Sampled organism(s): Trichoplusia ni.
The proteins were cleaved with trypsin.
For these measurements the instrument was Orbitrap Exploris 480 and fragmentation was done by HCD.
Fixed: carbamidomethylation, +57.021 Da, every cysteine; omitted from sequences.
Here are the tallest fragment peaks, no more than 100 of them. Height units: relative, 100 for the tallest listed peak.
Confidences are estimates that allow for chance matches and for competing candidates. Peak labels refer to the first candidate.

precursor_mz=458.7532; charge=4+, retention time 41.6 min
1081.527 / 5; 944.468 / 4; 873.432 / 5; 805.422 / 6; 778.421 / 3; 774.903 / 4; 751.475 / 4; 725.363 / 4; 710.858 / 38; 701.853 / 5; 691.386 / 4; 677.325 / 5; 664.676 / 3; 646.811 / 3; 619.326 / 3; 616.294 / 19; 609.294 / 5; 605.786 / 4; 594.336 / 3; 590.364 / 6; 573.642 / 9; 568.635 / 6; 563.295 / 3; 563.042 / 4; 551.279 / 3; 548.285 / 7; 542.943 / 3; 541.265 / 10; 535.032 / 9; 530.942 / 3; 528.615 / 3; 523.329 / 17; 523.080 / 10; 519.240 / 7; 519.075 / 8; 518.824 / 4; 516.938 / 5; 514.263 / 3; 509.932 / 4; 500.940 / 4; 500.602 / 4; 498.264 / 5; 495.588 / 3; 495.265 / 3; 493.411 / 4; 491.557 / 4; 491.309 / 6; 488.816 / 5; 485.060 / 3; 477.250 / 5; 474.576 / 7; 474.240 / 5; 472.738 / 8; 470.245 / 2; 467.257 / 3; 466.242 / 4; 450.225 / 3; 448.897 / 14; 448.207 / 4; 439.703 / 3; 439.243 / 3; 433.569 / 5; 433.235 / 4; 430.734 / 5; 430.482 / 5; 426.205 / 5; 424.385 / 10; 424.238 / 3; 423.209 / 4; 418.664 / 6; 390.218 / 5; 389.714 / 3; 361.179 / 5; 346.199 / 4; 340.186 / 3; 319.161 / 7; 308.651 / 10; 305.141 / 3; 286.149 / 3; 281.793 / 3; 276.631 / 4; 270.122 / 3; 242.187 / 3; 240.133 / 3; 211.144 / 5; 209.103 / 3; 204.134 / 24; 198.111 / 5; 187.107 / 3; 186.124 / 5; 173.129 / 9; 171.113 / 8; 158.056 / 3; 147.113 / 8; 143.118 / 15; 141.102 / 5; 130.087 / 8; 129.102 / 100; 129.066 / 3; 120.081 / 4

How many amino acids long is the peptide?
Residue count: 17.

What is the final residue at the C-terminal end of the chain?
It is lysine (K).

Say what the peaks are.
y1 = 147.113 | y2 = 204.134 | y3 = 319.161 | y4 = 448.207 | y5 = 519.240 | y6 = 616.294 | y6²⁺ = 308.651 | y8 = 873.432 | y9 = 944.468 | y9²⁺ = 472.738 | y10 = 1081.527 | y10²⁺ = 541.265 | y10³⁺ = 361.179 | y11²⁺ = 605.786 | y13²⁺ = 710.858 | y13³⁺ = 474.240 | y14²⁺ = 774.903 | y14³⁺ = 516.938 | y16³⁺ = 573.642 | y16⁴⁺ = 430.482 | b2 = 171.113 | b7 = 751.475 | y1-H2O = 129.102 | y1-NH3 = 130.087 | y2-H2O = 186.124 | y2-NH3 = 187.107 | y13-H2O²⁺ = 701.853 | a2 = 143.118 | PLE internal = 340.186 | HAEK internal = 466.242 | PLEHA internal = 548.285 | PLEHAE internal = 677.325 | y16⁴⁺ M+1 = 430.734 | y13³⁺ M+1 = 474.576

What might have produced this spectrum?
* LGLKPLEHAEKPAEDGK (99%)